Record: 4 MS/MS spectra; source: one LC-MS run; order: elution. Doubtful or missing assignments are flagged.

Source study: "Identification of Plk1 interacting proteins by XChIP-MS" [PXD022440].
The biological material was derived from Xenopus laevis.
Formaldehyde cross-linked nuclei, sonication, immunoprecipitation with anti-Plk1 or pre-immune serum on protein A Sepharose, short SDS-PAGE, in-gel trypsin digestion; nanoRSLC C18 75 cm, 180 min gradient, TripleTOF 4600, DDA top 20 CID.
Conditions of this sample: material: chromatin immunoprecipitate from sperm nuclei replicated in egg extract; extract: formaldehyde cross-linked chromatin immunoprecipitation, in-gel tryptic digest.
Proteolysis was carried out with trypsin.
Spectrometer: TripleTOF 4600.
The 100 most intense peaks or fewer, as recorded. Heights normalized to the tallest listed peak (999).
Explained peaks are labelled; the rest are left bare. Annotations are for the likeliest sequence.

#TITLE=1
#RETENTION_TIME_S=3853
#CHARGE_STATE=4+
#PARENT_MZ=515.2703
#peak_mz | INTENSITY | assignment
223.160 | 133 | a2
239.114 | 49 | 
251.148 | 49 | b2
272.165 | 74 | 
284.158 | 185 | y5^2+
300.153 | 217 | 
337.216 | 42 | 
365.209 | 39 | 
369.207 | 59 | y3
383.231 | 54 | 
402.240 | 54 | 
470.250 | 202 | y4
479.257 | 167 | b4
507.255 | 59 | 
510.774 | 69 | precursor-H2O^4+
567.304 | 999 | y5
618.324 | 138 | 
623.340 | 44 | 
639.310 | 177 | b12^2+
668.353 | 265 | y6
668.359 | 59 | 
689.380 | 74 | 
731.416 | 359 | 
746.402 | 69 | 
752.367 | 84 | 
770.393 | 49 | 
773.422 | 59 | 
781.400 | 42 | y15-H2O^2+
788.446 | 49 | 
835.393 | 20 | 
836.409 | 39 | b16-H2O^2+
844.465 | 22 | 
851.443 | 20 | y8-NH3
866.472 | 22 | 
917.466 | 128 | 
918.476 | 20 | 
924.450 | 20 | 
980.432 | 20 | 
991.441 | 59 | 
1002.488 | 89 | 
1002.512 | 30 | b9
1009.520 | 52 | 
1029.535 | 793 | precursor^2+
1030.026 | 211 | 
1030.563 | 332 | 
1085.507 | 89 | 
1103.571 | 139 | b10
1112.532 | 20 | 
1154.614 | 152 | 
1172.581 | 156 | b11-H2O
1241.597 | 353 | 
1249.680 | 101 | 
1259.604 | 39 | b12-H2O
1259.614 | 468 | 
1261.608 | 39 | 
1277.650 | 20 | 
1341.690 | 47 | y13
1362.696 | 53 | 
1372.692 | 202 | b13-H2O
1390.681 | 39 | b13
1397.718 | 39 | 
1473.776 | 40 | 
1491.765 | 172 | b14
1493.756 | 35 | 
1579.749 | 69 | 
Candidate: HIIDTHGLDTSSITPTGHR
Match confidence: 90%
Precursor error: +11.2 ppm | Backbone bonds with an ion: 10 of 18 | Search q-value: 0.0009 | Neutral mass: 2057.052 Da

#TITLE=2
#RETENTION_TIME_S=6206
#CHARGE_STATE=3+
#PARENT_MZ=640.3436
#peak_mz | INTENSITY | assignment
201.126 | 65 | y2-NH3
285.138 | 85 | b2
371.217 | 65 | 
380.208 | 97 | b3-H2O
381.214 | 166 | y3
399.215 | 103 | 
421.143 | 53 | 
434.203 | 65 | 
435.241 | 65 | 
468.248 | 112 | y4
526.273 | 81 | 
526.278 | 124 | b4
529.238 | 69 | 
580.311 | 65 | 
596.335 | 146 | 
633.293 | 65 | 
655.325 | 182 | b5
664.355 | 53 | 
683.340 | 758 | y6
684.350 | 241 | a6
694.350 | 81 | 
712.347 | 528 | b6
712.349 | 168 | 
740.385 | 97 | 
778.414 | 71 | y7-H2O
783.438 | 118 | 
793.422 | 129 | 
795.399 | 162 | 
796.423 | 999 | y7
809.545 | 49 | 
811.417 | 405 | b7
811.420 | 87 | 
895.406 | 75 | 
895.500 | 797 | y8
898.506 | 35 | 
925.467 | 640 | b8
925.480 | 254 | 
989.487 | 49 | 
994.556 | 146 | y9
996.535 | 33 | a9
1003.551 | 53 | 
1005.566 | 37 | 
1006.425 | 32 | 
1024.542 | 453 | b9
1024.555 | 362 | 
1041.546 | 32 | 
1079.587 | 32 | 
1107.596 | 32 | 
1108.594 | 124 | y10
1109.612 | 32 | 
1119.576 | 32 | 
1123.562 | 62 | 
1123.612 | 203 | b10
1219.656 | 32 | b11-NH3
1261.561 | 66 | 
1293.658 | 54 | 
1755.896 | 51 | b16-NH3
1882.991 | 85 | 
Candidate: HFIQEGVNVVLSQSYAK
Match confidence: 99%
Precursor error: +7.3 ppm | Backbone bonds with an ion: 11 of 16 | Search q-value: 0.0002 | Neutral mass: 1918.009 Da

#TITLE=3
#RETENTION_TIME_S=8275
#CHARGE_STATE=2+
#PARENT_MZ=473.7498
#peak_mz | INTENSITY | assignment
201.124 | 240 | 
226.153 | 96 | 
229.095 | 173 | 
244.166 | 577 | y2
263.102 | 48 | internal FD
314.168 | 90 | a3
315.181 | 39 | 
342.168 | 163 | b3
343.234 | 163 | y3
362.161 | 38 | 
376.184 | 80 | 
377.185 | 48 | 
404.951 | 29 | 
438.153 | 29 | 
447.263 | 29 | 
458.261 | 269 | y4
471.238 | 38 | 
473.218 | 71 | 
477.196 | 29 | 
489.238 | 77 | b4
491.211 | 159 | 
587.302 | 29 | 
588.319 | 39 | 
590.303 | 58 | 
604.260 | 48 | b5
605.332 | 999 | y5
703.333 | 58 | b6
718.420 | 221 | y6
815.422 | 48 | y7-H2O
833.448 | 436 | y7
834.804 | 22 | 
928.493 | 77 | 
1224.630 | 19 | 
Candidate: (+42.01)-ADLFDVPK
Match confidence: 99%
Precursor error: +4.5 ppm | Backbone bonds with an ion: 6 of 7 | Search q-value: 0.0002 | Neutral mass: 945.485 Da

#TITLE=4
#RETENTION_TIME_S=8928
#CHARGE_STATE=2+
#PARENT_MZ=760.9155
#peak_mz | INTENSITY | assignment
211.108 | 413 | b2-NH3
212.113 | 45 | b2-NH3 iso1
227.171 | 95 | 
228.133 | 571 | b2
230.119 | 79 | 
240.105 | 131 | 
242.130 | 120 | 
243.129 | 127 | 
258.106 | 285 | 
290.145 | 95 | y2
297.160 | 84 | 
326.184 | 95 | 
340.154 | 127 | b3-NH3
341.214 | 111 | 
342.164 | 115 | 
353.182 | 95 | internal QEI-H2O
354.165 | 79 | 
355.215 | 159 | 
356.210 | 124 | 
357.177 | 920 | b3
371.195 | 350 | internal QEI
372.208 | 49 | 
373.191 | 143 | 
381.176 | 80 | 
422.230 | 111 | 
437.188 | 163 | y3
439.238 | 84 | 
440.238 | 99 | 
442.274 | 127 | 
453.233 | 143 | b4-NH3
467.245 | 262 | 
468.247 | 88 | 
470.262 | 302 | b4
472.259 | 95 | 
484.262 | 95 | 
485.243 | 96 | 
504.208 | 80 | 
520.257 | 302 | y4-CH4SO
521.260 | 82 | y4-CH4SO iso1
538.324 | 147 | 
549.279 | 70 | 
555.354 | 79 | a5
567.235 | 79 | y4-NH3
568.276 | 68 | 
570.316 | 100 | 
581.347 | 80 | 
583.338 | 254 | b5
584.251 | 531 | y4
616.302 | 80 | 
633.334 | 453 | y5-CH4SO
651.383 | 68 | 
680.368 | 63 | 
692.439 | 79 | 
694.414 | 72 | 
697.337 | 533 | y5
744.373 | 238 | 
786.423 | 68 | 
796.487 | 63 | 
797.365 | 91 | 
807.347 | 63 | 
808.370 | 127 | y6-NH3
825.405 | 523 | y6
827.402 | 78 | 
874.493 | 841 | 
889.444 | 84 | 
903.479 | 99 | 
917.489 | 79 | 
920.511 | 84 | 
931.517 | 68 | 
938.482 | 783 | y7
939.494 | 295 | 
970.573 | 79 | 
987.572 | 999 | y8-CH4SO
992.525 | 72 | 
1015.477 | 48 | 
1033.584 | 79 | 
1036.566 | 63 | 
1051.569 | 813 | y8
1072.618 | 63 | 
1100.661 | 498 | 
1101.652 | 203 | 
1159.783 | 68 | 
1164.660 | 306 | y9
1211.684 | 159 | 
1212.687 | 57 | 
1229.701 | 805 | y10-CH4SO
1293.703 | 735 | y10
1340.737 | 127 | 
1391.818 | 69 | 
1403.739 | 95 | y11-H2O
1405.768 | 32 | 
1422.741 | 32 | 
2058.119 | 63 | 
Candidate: VQEILLQIFM(+15.99)DR
Match confidence: 45%
Next best: VQEILLQLFM(+15.99)DR (45%); VQEIILQIFM(+15.99)DR (5%)
Neutral mass: 1519.816 Da